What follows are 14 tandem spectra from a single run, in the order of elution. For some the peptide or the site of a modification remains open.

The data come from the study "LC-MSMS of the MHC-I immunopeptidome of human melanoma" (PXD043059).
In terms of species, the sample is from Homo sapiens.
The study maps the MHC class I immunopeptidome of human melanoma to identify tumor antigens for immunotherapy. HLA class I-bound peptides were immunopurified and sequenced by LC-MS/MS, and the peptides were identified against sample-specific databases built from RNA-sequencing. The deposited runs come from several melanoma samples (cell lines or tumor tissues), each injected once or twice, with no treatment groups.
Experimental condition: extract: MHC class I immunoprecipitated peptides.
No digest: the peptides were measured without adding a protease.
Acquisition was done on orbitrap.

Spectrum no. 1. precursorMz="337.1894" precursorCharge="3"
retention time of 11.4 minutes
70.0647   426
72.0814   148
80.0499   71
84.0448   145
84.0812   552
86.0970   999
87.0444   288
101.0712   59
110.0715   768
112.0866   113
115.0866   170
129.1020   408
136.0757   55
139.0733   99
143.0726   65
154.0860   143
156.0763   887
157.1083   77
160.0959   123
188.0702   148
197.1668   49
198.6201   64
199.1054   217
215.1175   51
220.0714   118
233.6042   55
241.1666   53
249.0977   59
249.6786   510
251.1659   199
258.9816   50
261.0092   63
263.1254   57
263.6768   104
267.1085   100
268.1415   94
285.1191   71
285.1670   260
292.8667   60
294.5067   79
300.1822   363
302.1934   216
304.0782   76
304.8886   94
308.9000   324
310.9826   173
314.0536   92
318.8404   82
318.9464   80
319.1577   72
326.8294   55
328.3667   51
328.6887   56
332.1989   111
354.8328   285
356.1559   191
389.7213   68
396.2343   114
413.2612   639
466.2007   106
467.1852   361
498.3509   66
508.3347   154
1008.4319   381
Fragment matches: {"E-H2O immonium": 84.04, "K-NH3 immonium": 84.08, "L/I immonium": 86.10, "Q immonium": 101.07, "H immonium": 110.07, "R-NH3 immonium": 112.09, "y1": 156.08, "b3-NH3²⁺": 198.62, "y4-H2O²⁺": 233.60, "b4²⁺": 263.68, "y2-H2O": 267.11, "b2-NH3": 268.14, "y2": 285.12, "b2": 285.17, "y3": 356.16, "b3-NH3": 396.23, "b3": 413.26, "y4-H2O": 466.20, "y4-NH3": 467.19, "b4-H2O": 508.33}
Peptide: RQKIQAEH
Confidence in the match: very strong
Modified residues: none | Explained intensity: 48% | Order taken from the database: R1-Q2

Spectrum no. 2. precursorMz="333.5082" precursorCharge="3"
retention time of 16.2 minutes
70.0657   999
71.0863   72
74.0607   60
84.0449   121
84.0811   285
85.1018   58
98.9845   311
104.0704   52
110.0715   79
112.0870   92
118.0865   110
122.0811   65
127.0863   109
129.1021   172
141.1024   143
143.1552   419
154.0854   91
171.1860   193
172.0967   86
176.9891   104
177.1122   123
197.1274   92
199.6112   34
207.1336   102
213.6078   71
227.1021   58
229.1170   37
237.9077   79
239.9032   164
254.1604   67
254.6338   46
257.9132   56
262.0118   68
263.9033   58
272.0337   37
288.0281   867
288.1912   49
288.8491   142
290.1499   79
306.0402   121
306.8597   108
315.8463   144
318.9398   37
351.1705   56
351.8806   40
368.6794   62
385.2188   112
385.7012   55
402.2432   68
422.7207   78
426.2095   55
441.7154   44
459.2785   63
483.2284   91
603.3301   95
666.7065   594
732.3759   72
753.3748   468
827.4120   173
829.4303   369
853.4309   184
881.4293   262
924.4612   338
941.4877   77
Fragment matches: {"P immonium": 70.07, "Q-NH3 immonium": 84.04, "R-NH3 immonium": 112.09, "y1": 118.09, "a2": 127.09, "b4²⁺": 213.61, "y2-NH3": 229.12, "b7-NH3²⁺": 368.68, "y3-NH3": 385.22, "y3": 402.24, "y7²⁺": 422.72, "b4": 426.21, "b5": 483.23, "b7": 753.37, "y7-NH3": 827.41, "a8": 853.43, "b8": 881.43, "y8-NH3": 924.46, "y8": 941.49}
Peptide: GPRDGNRQV
Confidence in the match: strong
Modified residues: none | Explained intensity: 36% | Order taken from the database: R3-D4

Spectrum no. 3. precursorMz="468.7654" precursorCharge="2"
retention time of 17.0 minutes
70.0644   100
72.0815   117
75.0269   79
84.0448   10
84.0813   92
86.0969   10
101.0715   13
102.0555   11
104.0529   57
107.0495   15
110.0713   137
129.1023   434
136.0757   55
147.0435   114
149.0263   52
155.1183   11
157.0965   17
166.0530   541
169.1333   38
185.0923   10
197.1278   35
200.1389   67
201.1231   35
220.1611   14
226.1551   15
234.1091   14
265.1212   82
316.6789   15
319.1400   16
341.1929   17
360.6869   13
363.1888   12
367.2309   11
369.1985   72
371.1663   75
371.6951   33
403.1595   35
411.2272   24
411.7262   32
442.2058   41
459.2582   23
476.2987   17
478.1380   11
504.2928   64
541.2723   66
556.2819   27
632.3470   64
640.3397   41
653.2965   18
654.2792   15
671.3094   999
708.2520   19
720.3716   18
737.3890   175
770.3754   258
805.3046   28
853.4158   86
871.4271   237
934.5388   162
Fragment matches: none made
Peptide: no peptide assigned

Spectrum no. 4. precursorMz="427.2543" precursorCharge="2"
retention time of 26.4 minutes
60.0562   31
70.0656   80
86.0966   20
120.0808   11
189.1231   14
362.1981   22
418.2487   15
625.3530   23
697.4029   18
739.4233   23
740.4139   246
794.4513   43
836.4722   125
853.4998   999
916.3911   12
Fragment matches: none made
Peptide: none found

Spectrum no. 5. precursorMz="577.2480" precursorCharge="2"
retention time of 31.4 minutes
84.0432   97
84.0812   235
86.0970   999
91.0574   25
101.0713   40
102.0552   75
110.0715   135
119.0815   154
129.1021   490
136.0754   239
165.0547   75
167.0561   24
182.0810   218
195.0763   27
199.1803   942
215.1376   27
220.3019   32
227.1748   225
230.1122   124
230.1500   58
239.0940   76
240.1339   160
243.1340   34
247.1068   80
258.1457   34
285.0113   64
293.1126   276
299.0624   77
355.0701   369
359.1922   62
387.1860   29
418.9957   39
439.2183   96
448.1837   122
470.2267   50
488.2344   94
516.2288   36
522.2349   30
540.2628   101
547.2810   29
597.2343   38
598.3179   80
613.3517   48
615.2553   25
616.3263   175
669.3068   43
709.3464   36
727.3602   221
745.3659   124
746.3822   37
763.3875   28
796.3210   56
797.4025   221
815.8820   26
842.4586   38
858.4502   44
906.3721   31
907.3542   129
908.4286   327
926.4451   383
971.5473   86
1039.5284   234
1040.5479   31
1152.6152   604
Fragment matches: {"E-H2O immonium": 84.04, "Q immonium": 101.07, "E immonium": 102.06, "H immonium": 110.07, "Y immonium": 136.08, "y1": 182.08, "b2": 230.11, "y2-H2O": 293.11, "y3": 448.18, "y6": 796.32, "y7-H2O": 906.37, "y7-NH3": 907.35}
Peptide: TQQGYQHEY
Confidence in the match: moderate
Likely also present: IIEKETKEY, charge 2, m/z 576.81; its peaks: b2 227.17, y3 439.22, y4 540.26, b5 613.35, y5 669.31, y6 797.40, y7 926.45, b8 971.55, y8 1039.53

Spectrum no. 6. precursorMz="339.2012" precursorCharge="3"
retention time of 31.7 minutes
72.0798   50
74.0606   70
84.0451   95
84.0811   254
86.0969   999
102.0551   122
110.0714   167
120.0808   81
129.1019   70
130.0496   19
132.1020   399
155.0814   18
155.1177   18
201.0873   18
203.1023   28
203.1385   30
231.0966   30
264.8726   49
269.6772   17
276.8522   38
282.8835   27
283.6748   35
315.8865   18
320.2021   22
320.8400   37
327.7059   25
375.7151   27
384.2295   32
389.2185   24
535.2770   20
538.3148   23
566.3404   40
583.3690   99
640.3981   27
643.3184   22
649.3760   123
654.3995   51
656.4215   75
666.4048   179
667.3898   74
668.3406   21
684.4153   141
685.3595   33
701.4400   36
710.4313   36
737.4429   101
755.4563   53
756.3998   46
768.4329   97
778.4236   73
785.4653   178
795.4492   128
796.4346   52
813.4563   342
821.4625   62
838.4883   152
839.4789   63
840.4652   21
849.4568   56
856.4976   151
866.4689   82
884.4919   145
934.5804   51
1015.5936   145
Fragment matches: {"T immonium": 74.06, "E-H2O immonium": 84.05, "K-NH3 immonium": 84.08, "L/I immonium": 86.10, "E immonium": 102.06, "y1": 132.10, "EA internal": 201.09, "TE-CO internal": 203.10, "y2": 203.14, "TE internal": 231.10, "b5-NH3²⁺": 283.67, "b5-NH3": 566.34, "b5": 583.37, "a6": 656.42, "b6-H2O": 666.40, "b6-NH3": 667.39, "b6": 684.42, "y7-H2O": 756.40, "a7": 785.47, "b7-H2O": 795.45, "b7-NH3": 796.43, "b7": 813.46, "a8": 856.50, "b8": 884.49, "prec": 1015.59}
Peptide: KLRGQTEAL
Confidence in the match: moderate
Next best: ALRKNTEAL (very weak)

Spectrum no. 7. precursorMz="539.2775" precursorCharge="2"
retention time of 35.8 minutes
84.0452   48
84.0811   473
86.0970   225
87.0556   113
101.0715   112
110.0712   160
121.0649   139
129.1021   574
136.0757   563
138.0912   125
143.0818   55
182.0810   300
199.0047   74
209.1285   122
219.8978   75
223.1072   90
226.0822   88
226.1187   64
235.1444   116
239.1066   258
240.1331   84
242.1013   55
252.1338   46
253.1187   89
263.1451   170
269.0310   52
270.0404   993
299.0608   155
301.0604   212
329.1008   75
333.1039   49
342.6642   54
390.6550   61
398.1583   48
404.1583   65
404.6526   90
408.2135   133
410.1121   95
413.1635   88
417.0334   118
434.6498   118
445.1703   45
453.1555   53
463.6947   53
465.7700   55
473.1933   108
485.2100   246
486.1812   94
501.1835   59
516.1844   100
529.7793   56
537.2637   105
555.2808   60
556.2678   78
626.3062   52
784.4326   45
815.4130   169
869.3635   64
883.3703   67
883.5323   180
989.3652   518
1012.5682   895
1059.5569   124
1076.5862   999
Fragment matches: none made
Peptide: unidentified

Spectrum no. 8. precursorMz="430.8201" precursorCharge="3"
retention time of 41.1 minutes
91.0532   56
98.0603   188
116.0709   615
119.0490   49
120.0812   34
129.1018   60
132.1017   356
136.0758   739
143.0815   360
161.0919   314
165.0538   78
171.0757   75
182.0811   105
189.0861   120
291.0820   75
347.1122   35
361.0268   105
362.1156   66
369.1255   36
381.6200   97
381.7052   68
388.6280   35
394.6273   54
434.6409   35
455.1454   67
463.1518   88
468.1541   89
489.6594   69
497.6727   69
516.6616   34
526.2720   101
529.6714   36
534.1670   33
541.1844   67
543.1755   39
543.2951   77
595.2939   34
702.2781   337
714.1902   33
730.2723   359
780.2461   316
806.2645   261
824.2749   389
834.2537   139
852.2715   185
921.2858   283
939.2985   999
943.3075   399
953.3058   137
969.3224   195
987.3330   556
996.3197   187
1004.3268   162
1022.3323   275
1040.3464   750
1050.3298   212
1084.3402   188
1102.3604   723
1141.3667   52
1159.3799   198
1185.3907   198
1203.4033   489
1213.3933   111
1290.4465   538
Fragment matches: none made
Peptide: none found

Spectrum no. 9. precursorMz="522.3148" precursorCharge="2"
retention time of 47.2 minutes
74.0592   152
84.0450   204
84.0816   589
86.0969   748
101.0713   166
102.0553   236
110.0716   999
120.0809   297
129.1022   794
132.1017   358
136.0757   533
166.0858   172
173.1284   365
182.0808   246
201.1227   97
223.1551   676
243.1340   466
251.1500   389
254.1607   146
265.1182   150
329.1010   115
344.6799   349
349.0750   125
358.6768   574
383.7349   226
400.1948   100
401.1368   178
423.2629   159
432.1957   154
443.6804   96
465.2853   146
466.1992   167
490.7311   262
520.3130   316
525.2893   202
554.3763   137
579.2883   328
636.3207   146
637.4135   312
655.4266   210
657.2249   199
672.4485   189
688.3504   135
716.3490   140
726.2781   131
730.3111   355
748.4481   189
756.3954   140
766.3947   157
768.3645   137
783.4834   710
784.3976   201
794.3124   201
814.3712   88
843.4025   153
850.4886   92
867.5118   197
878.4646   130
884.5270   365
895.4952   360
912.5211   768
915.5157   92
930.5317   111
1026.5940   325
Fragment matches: {"T immonium": 74.06, "E-H2O immonium": 84.05, "K-NH3 immonium": 84.08, "L/I immonium": 86.10, "Q immonium": 101.07, "E immonium": 102.06, "y1": 132.10, "y2-H2O": 243.13, "b7-NH3²⁺": 383.73, "b5": 554.38, "b6-H2O": 637.41, "b6": 655.43, "b7": 783.48, "a8": 884.53, "b8-NH3": 895.50, "b8": 912.52, "y8": 915.52}
Peptide: KVRGLTQEL
Confidence in the match: strong
Modified residues: none | Explained intensity: 35% | Order taken from the database: V2-L5

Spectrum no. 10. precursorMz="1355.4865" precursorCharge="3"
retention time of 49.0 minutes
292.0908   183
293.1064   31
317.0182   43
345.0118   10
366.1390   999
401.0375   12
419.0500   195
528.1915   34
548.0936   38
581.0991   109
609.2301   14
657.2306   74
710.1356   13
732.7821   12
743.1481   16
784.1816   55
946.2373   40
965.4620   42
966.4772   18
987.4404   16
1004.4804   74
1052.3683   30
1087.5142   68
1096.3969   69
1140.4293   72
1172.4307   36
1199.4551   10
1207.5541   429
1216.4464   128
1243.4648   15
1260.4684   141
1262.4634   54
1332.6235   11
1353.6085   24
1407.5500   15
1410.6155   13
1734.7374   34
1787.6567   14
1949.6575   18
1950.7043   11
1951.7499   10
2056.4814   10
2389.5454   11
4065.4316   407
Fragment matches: none made
Peptide: none found

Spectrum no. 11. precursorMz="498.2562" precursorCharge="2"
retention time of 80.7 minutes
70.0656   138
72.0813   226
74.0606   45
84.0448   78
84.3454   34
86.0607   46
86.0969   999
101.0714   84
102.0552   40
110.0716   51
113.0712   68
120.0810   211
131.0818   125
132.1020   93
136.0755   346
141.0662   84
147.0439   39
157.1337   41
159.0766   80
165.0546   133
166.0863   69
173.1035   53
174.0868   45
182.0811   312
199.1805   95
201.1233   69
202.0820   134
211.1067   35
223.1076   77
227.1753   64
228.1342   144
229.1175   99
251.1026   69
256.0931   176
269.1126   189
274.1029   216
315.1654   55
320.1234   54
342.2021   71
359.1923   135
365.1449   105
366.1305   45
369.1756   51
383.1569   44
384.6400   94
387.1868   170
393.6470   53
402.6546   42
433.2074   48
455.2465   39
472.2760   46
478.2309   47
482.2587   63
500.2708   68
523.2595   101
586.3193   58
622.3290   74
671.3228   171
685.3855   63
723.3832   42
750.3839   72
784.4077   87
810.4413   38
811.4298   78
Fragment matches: {"T immonium": 74.06, "L/I immonium": 86.10, "a2": 131.08, "Y immonium": 136.08, "b2-H2O": 141.07, "b2": 159.08, "NS-CO internal": 174.09, "y1": 182.08, "LI-CO internal": 199.18, "DL-CO internal": 201.12, "NS internal": 202.08, "LI internal": 227.18, "IN internal": 228.13, "DL internal": 229.12, "y2-H2O": 251.10, "b3-H2O": 256.09, "y2": 269.11, "b3": 274.10, "INS internal": 315.17, "DLI internal": 342.20, "a4": 359.19, "y3-H2O": 365.14, "y3-NH3": 366.13, "b4-H2O": 369.18, "y3": 383.16, "b4": 387.19, "a5": 472.28, "y4-H2O": 478.23, "b5-H2O": 482.26, "b5": 500.27}
Peptide: GTDLIINSY
Confidence in the match: very strong
Modified residues: none | Explained intensity: 61% | Order taken from the database: G1-T2

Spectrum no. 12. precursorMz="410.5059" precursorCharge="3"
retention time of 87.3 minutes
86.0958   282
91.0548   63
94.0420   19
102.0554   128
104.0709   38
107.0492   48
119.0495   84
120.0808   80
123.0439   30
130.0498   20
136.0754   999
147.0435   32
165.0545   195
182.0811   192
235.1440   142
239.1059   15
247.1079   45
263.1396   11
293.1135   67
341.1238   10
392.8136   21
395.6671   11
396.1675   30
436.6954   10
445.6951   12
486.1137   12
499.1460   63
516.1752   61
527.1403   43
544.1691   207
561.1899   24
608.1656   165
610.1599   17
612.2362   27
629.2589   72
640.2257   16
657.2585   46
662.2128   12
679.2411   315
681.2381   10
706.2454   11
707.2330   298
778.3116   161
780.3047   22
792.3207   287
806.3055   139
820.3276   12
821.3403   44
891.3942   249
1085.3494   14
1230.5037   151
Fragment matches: none made
Peptide: no reliable match

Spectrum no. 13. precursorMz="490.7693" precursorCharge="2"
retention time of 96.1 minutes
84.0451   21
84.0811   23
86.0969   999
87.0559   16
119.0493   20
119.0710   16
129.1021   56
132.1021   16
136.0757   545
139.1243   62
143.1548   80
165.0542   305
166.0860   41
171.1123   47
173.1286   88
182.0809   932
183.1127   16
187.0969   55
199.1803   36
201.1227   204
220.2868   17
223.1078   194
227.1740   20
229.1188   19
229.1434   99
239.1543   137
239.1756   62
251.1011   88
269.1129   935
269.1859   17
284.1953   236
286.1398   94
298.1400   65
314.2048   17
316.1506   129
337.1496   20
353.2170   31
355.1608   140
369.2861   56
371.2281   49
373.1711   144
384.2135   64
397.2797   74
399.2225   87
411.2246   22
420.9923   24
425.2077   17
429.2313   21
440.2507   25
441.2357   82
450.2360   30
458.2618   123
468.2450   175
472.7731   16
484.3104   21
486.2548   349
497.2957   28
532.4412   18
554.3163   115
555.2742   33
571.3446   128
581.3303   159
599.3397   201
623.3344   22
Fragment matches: {"L/I immonium": 86.10, "Y immonium": 136.08, "LG internal": 171.11, "a2": 173.13, "y1": 182.08, "b2-H2O": 183.11, "LI-CO internal": 199.18, "b2": 201.12, "LI internal": 227.17, "DL internal": 229.12, "y2-H2O": 251.10, "y2": 269.11, "LGL internal": 284.20, "DLG internal": 286.14, "b3-H2O": 298.14, "LIS internal": 314.20, "b3": 316.15, "GLIS internal": 371.23, "SDLG internal": 373.17, "LGLI internal": 397.28, "DLGL internal": 399.22, "b4-H2O": 411.22, "b4": 429.23, "a5": 458.26, "b5-H2O": 468.25, "b5": 486.25, "a6": 571.34, "b6-H2O": 581.33, "b6": 599.34}
Peptide: LSDLGLISY
Confidence in the match: moderate
Next best: LSDLGLLSY (very weak)

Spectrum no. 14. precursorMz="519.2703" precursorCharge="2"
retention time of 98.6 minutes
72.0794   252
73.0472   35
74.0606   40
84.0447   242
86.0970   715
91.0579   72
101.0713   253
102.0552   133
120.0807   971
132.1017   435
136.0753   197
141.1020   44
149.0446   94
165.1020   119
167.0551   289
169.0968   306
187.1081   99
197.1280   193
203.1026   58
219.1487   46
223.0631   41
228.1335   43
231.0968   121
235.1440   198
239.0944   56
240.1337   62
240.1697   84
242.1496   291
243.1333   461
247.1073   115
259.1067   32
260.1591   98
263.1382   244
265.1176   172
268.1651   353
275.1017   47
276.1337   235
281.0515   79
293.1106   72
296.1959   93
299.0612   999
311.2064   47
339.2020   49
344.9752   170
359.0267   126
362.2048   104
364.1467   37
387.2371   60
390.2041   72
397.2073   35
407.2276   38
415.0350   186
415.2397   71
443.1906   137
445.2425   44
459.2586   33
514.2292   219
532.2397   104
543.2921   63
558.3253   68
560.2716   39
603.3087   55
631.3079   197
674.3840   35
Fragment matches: {"V immonium": 72.08, "E-H2O immonium": 84.04, "L/I immonium": 86.10, "Q immonium": 101.07, "a1": 102.06, "F immonium": 120.08, "y1": 132.10, "Y immonium": 136.08, "AP-CO internal": 141.10, "AP internal": 169.10, "APA internal": 240.13, "y2-H2O": 242.15, "y2-NH3": 243.13, "y2": 260.16, "a2": 265.12, "PAV internal": 268.17, "b2-H2O": 275.10, "FQ internal": 276.13, "b2": 293.11, "APAV internal": 339.20, "b3": 364.15, "y3-NH3": 390.20, "y3": 407.23, "b4-H2O": 443.19, "b5-H2O": 514.23, "b5": 532.24, "PAVFQ internal": 543.29, "a6": 603.31, "b6": 631.31, "y6": 674.38}
Peptide: EYAPAVFQL
Confidence in the match: strong
Modified residues: none | Explained intensity: 61% | Order taken from the database: E1-Y2, P4-A5